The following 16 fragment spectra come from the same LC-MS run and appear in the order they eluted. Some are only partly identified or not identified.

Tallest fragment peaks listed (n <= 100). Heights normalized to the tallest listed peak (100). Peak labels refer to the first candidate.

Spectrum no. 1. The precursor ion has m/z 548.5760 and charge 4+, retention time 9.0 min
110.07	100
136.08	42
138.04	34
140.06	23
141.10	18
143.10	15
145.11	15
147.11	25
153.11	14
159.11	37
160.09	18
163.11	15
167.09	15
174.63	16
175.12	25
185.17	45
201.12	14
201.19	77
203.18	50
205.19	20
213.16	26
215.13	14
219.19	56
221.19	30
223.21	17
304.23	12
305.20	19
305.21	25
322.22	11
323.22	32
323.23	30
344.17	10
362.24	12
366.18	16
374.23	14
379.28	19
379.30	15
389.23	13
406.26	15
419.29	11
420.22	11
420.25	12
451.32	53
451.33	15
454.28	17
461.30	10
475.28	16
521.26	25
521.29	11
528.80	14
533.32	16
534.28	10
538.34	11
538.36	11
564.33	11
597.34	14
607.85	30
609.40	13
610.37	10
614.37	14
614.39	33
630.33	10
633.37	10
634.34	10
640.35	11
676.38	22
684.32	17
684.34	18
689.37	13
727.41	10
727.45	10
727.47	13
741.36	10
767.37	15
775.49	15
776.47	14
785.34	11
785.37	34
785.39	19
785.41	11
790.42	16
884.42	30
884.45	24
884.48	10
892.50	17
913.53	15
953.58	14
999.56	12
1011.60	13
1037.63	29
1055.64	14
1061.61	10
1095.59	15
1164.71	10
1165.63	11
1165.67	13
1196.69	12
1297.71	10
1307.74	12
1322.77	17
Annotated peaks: nothing assigned
Sequence: unidentified

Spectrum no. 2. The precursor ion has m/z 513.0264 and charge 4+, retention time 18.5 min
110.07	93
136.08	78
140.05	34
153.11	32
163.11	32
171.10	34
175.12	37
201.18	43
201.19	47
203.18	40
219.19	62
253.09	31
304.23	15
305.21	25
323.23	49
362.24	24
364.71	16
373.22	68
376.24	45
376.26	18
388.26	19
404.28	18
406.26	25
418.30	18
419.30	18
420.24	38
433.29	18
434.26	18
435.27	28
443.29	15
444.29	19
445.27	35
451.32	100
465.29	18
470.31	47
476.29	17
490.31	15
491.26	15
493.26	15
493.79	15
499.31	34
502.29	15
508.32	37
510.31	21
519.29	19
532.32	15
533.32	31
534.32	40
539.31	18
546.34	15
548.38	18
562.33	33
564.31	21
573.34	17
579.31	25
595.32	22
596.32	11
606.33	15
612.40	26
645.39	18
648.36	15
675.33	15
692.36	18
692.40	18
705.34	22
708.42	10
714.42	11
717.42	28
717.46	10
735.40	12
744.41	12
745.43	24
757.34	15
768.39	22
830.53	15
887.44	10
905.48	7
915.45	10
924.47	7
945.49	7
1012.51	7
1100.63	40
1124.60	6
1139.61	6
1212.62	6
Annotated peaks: nothing assigned
Sequence: unidentified

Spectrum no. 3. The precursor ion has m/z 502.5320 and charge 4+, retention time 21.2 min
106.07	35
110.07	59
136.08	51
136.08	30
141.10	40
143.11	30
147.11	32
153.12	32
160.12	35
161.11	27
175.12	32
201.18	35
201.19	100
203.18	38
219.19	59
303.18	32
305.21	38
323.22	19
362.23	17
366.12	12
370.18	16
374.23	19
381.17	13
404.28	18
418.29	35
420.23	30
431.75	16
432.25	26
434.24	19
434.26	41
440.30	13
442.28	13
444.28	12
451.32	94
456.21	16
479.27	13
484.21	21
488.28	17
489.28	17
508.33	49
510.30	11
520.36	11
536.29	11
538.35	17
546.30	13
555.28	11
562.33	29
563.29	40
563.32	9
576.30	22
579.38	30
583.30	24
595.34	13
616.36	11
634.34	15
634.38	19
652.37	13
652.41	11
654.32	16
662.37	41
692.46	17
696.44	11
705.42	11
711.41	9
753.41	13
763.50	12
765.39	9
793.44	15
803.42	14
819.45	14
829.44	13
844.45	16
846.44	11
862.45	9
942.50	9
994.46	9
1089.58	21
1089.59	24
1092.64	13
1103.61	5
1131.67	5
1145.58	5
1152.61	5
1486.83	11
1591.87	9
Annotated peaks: 434.26: b1 | 451.32: y1 | 508.33: y2 | 563.29: b2 | 579.38: y3 | 634.38: a3 | 662.37: b3 | 692.46: y4 | 763.50: y5 | 1145.58: b8
Sequence: [+304.2054]-EEVPEEGAVALAGK[+304.2054]
ID confidence: 98%
Precursor mass error: -7.8 ppm; Explained intensity: 18%; Bonds covered: 9 of 13

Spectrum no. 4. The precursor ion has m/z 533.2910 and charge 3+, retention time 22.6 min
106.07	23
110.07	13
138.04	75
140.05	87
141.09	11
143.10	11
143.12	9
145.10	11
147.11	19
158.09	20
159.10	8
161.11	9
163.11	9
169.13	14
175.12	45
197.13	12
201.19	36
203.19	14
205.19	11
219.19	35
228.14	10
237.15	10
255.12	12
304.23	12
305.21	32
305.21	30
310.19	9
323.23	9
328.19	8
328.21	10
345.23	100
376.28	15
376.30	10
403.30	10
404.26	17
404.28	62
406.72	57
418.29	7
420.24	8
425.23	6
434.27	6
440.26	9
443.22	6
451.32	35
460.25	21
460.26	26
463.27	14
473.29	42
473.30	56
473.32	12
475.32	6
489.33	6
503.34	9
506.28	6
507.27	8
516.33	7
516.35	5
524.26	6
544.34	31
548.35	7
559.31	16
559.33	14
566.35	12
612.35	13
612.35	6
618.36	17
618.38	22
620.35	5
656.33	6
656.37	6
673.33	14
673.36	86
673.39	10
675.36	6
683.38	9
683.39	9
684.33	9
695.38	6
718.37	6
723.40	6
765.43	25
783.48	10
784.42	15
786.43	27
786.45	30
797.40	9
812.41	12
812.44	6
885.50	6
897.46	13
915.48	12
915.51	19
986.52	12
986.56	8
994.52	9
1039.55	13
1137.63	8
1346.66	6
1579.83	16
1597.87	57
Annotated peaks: nothing assigned
Sequence: none found

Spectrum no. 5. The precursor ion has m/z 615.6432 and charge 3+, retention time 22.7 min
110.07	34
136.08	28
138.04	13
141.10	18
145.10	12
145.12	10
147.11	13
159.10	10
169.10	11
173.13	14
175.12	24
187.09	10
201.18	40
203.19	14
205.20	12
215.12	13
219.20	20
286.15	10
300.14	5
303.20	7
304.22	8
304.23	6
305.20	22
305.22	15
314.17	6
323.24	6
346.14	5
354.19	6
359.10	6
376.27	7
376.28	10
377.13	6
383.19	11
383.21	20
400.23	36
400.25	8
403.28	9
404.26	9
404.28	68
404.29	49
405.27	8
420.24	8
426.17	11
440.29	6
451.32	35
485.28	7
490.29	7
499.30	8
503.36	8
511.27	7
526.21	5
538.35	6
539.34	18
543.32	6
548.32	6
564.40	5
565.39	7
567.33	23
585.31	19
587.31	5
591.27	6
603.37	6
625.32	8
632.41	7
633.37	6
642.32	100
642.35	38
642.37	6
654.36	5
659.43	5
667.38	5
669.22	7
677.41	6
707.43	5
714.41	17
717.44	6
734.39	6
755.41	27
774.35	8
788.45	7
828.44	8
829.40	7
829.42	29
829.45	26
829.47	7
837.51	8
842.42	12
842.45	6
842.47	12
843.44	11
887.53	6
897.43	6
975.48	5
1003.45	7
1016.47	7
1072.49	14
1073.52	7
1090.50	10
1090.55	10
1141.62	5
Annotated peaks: nothing assigned
Sequence: none found

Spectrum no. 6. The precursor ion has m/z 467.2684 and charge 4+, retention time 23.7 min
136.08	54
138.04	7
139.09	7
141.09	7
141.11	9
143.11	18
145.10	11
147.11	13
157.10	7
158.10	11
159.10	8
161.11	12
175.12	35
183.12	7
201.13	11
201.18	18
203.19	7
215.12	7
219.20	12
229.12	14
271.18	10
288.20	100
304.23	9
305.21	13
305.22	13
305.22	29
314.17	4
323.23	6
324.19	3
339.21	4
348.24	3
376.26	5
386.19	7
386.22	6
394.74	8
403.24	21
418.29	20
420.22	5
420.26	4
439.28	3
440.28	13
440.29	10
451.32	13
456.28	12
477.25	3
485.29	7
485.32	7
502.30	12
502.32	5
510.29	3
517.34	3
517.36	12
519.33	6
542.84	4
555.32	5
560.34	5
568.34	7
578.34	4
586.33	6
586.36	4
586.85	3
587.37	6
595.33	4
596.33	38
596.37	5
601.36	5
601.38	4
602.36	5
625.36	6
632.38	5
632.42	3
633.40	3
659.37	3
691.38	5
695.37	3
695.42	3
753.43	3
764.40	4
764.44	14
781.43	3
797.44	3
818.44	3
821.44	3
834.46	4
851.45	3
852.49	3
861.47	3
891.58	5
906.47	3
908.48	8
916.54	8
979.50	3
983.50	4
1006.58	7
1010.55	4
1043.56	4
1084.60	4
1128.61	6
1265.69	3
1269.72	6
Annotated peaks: nothing assigned
Sequence: unassigned

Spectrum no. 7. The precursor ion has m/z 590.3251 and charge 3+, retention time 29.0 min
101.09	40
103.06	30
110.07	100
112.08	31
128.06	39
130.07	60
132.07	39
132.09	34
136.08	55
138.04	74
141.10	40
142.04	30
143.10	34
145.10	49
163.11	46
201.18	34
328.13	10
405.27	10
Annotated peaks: nothing assigned
Sequence: [+304.2054]-TC[+57.0215]LGIM[+15.9949]TNLLTVI
ID confidence: 60%

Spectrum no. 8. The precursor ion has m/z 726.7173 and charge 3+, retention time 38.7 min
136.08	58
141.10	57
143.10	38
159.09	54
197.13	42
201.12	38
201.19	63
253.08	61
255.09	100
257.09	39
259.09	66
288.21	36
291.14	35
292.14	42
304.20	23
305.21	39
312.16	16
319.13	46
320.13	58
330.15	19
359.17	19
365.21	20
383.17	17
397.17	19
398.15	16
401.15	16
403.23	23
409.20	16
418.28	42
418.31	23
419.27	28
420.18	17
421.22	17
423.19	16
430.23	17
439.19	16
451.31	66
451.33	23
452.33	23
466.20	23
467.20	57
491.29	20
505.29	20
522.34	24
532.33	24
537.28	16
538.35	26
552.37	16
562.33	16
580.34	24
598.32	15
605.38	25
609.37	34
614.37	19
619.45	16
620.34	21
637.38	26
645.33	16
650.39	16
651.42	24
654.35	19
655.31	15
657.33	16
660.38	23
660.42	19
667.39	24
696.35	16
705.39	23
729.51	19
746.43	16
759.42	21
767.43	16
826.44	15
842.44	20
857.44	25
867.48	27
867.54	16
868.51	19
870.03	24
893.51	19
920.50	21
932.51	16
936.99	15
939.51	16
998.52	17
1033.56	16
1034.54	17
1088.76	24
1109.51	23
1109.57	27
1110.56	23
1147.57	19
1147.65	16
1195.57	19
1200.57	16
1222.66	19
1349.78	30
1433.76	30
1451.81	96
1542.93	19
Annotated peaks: nothing assigned
Sequence: no reliable match

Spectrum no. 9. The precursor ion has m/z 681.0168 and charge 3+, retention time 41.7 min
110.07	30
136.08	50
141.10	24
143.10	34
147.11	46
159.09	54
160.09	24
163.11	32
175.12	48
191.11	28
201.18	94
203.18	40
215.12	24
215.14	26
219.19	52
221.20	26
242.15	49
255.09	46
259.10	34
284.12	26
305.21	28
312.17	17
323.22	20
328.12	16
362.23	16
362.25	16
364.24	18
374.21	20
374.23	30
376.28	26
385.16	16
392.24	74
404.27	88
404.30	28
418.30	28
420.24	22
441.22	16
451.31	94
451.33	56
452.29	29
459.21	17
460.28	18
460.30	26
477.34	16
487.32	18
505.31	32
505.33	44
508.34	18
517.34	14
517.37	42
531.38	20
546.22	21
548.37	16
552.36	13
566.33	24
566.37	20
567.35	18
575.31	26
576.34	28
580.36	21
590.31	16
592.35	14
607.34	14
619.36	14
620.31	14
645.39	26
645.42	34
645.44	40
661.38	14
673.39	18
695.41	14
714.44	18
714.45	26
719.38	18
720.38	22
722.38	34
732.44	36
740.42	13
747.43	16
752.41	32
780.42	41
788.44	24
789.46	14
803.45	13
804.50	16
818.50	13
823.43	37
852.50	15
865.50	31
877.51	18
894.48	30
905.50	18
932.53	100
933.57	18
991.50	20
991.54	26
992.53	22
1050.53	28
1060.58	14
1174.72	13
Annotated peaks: nothing assigned
Sequence: unassigned

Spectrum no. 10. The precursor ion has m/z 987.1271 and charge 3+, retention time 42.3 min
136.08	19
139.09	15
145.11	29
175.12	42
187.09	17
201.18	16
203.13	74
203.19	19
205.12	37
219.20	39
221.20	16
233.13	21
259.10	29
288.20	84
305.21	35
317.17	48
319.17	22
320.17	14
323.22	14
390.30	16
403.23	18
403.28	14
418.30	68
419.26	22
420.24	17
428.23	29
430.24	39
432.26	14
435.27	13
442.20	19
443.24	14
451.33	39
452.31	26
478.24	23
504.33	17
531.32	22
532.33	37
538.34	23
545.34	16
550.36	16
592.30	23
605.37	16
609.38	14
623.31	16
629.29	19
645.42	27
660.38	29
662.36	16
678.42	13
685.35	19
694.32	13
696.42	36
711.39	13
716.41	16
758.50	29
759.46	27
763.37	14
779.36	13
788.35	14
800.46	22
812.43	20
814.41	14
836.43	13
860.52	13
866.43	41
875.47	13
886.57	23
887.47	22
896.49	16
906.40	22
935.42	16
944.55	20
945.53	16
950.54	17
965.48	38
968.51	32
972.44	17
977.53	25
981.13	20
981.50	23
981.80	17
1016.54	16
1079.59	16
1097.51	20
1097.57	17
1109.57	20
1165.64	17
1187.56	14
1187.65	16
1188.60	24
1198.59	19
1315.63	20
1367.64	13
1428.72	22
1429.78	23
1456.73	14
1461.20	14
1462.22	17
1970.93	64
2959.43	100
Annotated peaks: nothing assigned
Sequence: unidentified

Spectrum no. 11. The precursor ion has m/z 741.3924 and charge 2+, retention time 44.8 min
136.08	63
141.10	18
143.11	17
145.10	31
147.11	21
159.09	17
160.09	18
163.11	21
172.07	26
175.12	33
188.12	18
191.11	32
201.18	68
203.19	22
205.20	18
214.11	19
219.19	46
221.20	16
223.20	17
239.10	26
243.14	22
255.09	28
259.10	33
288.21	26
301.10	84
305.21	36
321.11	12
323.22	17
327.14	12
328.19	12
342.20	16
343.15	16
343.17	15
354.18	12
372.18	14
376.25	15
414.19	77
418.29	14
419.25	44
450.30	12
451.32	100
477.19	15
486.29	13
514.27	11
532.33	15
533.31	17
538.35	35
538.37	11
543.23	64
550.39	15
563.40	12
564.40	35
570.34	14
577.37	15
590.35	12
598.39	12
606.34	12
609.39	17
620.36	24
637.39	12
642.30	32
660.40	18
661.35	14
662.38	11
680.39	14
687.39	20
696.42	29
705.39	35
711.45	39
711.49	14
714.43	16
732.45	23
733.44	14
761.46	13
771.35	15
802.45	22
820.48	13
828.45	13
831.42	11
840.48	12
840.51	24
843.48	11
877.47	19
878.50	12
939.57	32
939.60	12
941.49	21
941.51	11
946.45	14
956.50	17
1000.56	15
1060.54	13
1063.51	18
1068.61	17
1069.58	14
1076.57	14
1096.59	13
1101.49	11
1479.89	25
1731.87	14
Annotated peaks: nothing assigned
Sequence: no reliable match

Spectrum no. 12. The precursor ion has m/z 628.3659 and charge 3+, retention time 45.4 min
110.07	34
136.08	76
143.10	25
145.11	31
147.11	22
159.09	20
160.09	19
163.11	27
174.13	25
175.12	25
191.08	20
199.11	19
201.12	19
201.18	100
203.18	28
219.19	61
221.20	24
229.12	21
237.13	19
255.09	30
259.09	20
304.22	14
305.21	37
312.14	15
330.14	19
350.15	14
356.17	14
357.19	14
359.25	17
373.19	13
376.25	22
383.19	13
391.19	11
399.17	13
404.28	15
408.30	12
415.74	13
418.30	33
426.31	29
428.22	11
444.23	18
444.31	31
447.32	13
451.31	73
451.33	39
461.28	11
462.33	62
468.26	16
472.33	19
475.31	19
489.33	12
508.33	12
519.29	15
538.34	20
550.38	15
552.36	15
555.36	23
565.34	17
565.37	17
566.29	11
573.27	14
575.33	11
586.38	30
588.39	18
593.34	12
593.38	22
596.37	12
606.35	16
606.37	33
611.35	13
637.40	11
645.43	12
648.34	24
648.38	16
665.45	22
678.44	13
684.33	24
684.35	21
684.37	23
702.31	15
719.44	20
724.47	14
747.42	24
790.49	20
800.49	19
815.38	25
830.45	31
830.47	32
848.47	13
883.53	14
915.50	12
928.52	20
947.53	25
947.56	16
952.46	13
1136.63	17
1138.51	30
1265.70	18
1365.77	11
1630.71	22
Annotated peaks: 305.21: intact tag | 418.30: b1 | 451.31: y1 | 550.38: y2 | 648.34: b3 | 747.42: b4 | 830.47: b5-H2O | 848.47: b5 | 947.53: b6
Sequence: [+304.2054]-LDDVTVIVSSVK[+304.2054]
ID confidence: 60%

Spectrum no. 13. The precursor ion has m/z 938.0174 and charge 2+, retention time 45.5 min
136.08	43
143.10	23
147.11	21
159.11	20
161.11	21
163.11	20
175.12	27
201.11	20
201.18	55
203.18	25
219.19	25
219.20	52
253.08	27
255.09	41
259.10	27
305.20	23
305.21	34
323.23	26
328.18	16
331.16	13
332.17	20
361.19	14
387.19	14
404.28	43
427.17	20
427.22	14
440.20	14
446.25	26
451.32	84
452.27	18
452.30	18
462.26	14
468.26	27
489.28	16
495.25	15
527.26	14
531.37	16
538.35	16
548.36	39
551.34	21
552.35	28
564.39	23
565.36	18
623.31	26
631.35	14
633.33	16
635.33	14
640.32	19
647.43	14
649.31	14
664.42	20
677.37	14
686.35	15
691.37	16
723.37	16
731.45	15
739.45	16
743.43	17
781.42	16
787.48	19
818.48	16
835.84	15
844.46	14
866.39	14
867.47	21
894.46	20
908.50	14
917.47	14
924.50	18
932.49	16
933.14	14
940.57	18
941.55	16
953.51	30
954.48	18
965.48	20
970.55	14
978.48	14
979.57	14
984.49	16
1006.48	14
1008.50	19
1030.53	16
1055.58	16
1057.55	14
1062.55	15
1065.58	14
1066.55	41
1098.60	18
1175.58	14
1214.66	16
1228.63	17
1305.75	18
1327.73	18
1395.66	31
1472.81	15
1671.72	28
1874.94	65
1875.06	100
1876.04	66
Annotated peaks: nothing assigned
Sequence: not identified

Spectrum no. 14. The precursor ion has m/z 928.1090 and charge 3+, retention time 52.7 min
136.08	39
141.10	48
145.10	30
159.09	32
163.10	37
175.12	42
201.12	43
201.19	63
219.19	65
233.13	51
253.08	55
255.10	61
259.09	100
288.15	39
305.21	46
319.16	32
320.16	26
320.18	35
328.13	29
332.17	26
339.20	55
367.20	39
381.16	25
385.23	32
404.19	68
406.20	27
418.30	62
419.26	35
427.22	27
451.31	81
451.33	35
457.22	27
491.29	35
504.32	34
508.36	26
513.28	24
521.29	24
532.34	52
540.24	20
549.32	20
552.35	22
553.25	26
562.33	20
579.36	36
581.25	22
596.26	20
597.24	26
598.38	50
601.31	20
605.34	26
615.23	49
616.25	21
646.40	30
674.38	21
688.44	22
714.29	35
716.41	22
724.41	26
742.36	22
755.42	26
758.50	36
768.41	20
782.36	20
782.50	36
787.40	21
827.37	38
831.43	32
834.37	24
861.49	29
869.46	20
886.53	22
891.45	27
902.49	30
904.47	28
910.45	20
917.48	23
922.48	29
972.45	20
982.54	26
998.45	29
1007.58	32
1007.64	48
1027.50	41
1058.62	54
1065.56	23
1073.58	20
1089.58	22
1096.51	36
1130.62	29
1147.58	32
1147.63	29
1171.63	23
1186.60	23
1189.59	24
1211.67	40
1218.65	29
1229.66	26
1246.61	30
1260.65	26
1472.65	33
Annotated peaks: nothing assigned
Sequence: none found

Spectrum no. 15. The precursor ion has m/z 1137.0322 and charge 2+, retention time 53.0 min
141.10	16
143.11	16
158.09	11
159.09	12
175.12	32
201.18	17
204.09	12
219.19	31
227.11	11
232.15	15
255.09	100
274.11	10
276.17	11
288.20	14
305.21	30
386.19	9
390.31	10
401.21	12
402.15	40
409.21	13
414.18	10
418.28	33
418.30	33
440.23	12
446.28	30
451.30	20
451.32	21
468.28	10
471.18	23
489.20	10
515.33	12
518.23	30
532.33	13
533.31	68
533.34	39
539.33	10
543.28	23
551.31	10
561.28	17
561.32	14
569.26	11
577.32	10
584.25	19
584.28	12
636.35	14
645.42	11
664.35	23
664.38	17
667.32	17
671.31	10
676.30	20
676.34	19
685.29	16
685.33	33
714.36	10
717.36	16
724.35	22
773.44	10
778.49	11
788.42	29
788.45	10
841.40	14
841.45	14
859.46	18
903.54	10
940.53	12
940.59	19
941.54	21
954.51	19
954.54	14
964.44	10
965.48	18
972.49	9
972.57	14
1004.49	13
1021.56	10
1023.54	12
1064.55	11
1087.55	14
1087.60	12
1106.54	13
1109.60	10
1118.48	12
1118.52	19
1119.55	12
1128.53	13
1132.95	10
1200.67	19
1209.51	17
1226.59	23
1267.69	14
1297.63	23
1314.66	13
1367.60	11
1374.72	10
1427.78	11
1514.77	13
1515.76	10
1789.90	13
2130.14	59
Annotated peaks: 158.09: y1-NH3 | 159.09: immonium W | 175.12: y1 | 288.20: y2 | 390.31: a1 | 418.30: b1 | 446.28: y4 | 533.34: b2 | 664.38: b3 | 676.34: y6 | 1128.53: precursor-NH3 2+ | 1209.51: y10
Sequence: [+304.2054]-LDMPGFVWTMDDDSALR
ID confidence: 80%

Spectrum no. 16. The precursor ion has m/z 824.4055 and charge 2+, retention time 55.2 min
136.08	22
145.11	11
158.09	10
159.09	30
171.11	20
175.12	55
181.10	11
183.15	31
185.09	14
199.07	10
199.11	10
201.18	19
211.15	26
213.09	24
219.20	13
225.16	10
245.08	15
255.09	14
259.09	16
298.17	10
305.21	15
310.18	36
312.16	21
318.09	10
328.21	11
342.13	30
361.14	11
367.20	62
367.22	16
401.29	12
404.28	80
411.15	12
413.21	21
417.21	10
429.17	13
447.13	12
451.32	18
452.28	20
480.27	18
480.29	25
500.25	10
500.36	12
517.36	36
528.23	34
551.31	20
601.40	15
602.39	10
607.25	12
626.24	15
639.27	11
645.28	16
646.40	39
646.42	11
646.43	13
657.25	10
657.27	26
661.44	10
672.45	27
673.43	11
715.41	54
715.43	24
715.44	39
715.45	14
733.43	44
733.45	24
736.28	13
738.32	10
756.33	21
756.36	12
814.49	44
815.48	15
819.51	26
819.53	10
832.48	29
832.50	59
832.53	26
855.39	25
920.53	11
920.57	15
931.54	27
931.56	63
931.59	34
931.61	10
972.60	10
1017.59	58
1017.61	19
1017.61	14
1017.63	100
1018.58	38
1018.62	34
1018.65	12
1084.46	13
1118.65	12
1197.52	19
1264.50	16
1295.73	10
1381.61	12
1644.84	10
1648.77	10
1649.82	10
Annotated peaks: nothing assigned
Sequence: none found

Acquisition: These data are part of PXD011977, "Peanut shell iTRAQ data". Organism(s): Arachis hypogaea. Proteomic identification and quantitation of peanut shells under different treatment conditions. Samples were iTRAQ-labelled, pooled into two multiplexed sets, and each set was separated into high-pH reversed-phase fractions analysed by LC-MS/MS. The sample: run type: fraction series; material: shell; extract: high-pH reversed-phase peptide fraction; itraq channels: mixed treatment conditions. Digest: trypsin. Instrument for these spectra: TripleTOF 5600.